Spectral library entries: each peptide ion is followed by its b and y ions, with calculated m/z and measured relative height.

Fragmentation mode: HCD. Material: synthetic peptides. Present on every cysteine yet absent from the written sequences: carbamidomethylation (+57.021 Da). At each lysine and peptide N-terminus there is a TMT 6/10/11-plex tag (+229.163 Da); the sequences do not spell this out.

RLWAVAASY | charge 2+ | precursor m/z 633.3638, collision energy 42
182.081 82 y(1)
269.113 56 y(2)
340.150 1 y(3)
378.740 63 b(4)++
386.271 22 b(1)
428.274 94 b(5)++
463.792 100 b(6)++
499.311 23 b(7)++
542.827 6 b(8)++
685.435 22 b(3)
756.472 77 b(4)
855.540 48 b(5)
926.577 41 b(6)
997.614 9 b(7)
1084.646 2 b(8)

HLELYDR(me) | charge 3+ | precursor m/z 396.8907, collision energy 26
184.118 11 b(1)++
189.135 25 y(1)
234.116 2 y(3)++
240.660 7 b(2)++
290.658 1 y(4)++
304.162 16 y(2)
305.182 24 b(3)++
361.724 3 b(4)++
367.229 100 b(1)
467.225 45 y(3)
480.313 20 b(2)
580.309 34 y(4)
609.356 19 b(3)
709.352 11 y(5)
722.440 2 b(4)

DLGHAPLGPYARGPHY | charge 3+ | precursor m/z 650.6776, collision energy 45
182.081 3 y(1)
319.140 9 y(2)
326.684 30 b(4)++
345.197 38 b(1)
362.203 5 b(5)++
416.193 5 y(3)
458.281 23 b(2)
473.214 6 y(4)
480.738 1 y(8)++
509.249 1 y(9)++
515.303 100 b(3)
629.315 2 y(5)
652.362 19 b(4)
700.353 3 y(6)
723.399 5 b(5)
863.416 3 y(7)
960.469 4 y(8)
1017.490 9 y(9)
1130.574 3 y(10)
1227.627 3 y(11)

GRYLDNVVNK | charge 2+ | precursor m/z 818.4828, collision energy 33
287.192 2 b(1)
376.276 23 y(1)
443.293 11 b(2)
490.319 20 y(2)
573.827 2 b(8)++
589.387 9 y(3)
606.356 2 b(3)
630.849 5 b(9)++
675.391 2 y(9)++
688.456 4 y(4)
719.440 5 b(4)
802.498 87 y(5)
834.467 100 b(5)
917.525 5 y(6)
948.510 3 b(6)
1047.578 3 b(7)
1146.647 6 b(8)
1193.673 8 y(8)
1260.690 7 b(9)

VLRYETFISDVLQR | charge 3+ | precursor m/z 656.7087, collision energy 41
175.119 43 y(1)
299.716 11 b(3)++
303.178 6 y(2)
329.239 11 b(1)
416.262 7 y(3)
442.323 8 b(2)
445.768 12 b(5)++
496.292 6 b(6)++
515.330 51 y(4)
569.827 18 b(7)++
598.424 1 b(3)
626.369 9 b(8)++
630.357 9 y(5)
669.885 7 b(9)++
717.389 34 y(6)
727.398 100 b(10)++
776.932 9 b(11)++
820.444 2 y(13)++
830.473 16 y(7)
833.474 2 b(12)++
890.530 2 b(5)
897.504 4 b(13)++
977.541 10 y(8)
991.577 2 b(6)
1078.589 11 y(9)
1138.646 4 b(7)
1207.632 4 y(10)
1370.695 5 y(11)
1453.789 8 b(10)